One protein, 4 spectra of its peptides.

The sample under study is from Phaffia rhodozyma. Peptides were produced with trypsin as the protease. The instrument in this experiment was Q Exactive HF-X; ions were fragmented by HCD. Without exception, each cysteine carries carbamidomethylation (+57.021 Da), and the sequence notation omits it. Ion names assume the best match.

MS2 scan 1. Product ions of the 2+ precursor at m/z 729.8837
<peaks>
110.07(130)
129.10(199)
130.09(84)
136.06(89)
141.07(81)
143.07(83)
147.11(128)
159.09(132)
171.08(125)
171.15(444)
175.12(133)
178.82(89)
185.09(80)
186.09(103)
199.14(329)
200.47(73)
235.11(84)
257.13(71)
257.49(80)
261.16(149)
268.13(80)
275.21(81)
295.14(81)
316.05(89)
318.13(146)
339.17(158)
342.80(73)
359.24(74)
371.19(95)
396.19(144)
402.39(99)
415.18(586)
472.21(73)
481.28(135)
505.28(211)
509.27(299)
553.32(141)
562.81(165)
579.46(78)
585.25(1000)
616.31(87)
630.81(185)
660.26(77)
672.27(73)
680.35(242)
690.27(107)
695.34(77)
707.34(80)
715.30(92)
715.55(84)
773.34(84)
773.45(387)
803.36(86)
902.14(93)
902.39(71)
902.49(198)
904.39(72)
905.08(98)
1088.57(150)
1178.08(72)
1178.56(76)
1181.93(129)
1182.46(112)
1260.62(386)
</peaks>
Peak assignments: 147.11: y1 +K | 275.21: y2 +K | 773.45: y8 | 902.49: y9 +E | 1088.57: y10 +W | 1260.62: y12 +GD | 630.81: y12 2+ | 680.35: y13 2+ +V | 199.14: b2 +VV | 371.19: b4 +GD | 129.10: y1-H2O | 130.09: y1-NH3 | 171.15: a2 | 159.09: imm. W
Ranked matches:
1. VVGDWEGGGEVVKK	99%

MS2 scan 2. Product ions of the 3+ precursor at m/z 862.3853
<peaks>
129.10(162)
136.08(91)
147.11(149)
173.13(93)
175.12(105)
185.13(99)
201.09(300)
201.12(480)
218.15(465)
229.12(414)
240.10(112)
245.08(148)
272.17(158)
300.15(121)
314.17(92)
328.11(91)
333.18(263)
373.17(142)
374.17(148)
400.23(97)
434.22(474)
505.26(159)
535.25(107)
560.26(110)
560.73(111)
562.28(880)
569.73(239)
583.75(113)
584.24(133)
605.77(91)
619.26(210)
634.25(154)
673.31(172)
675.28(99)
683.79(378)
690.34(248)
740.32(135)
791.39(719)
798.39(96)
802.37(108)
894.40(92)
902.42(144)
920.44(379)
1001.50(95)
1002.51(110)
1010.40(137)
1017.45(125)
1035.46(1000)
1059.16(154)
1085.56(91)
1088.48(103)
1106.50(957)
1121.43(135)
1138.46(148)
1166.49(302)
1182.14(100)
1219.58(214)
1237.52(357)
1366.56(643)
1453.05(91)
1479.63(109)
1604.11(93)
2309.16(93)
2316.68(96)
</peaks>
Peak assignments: 147.11: y1 +K | 218.15: y2 +A | 333.18: y3 +D | 434.22: y4 +T | 505.26: y5 +A | 562.28: y6 +G | 690.34: y7 +Q | 791.39: y8 +T | 920.44: y9 +E | 1035.46: y10 +D | 1106.50: y11 +A | 1219.58: y12 +L | 229.12: b2 +VE | 1166.49: b11 | 583.75: b11 2+ | 1237.52: b12 +A | 619.26: b12 2+ | 1366.56: b13 +E | 683.79: b13 2+ | 740.32: b14 2+ +L | 129.10: y1-H2O | 673.31: y7-NH3 | 902.42: y9-H2O | 1017.45: y10-H2O | 1088.48: y11-H2O | 201.12: a2 | 185.13: LA internal | 201.09: AE internal | 245.08: ED internal | 300.15: LAD internal | 314.17: AEL internal | 584.24: b11 2+ 13C
Ranked matches:
1. VEQGWGHEDGAAELADETQGATDAK	99%

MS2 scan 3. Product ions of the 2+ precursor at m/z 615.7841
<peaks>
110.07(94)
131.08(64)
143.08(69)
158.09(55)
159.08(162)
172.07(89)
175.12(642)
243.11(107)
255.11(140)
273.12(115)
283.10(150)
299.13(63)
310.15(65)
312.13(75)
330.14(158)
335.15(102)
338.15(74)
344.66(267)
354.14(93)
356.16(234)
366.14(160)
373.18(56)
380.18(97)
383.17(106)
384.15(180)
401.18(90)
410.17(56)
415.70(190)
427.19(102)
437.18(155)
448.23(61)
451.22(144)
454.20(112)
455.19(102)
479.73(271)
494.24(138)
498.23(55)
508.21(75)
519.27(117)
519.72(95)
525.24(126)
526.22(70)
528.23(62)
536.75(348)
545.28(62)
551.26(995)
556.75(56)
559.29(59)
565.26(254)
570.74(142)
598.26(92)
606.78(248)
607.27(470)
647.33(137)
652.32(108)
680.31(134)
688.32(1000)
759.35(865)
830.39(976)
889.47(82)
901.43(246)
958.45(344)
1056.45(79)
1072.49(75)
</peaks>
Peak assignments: 175.12: y1 +R | 494.24: y4 +GFD | 551.26: y5 +G | 688.32: y6 +H | 344.66: y6 2+ | 759.35: y7 +A | 380.18: y7 2+ | 830.39: y8 +A | 415.70: y8 2+ | 901.43: y9 +A | 451.22: y9 2+ | 958.45: y10 +G | 479.73: y10 2+ | 1072.49: y11 +N | 536.75: y11 2+ | 565.26: y12 2+ +G | 159.08: b2 +TG | 273.12: b3 +N | 330.14: b4 +G | 401.18: b5 +A | 680.31: b8 +AAH | 1056.45: b12 | 158.09: y1-NH3 | 528.23: y11-NH3 2+ | 556.75: y12-NH3 2+ | 255.11: b3-H2O | 312.13: b4-H2O | 383.17: b5-H2O | 384.15: b5-NH3 | 454.20: b6-H2O | 455.19: b6-NH3 | 525.24: b7-H2O | 526.22: b7-NH3 | 519.72: b12-H2O 2+ | 131.08: a2 | 373.18: a5 | 652.32: a8 | 606.78: precursor-H2O 2+ | 607.27: precursor-NH3 2+ | 143.08: AA internal | 172.07: GN internal | 243.11: NGA internal | 110.07: imm. H
Ranked matches:
1. TGNGAAAHGGFDR	99%

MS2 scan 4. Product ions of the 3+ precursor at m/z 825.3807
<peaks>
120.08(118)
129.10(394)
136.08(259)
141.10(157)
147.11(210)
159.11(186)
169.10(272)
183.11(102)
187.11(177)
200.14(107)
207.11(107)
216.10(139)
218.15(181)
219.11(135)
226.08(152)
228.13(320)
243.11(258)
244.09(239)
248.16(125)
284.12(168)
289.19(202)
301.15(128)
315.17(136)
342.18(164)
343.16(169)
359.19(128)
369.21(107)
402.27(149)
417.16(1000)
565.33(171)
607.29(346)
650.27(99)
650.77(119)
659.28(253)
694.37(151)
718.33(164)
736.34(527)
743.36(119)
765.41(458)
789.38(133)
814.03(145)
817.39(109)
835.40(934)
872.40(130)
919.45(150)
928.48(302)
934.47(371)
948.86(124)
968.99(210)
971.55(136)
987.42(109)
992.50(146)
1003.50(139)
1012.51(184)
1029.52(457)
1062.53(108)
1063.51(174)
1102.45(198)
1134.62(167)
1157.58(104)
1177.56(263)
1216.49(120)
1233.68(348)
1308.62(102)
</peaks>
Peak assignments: 147.11: y1 +K | 218.15: y2 +A | 289.19: y3 +A | 402.27: y4 +L | 565.33: y5 +Y | 694.37: y6 +E | 765.41: y7 +A | 928.48: y8 +Y | 1029.52: y9 +T | 1157.58: y10 +Q | 743.36: b6 | 872.40: b7 +E | 987.42: b8 +D | 1102.45: b9 +D | 1216.49: b10 +N | 659.28: b11 2+ +T | 129.10: y1-H2O | 200.14: y2-H2O | 1012.51: y9-NH3 | 650.27: b11-H2O 2+ | 136.08: imm. Y | 650.77: b11-H2O 2+ 13C
Ranked matches:
1. KVQEEEEDDNTQTYAEYLAAK	99%

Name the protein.
STM1-like N-terminal domain-containing protein (A0A0F7SWX1).

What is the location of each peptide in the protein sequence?
TGNGAAAHGGFDR (101-113), VEQGWGHEDGAAELADETQGATDAK (125-149), KVQEEEEDDNTQTYAEYLAAK (177-197), VVGDWEGGGEVVKK (212-225).

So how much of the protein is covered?
Residues covered: 73; residues in the protein: 330; coverage: 22%.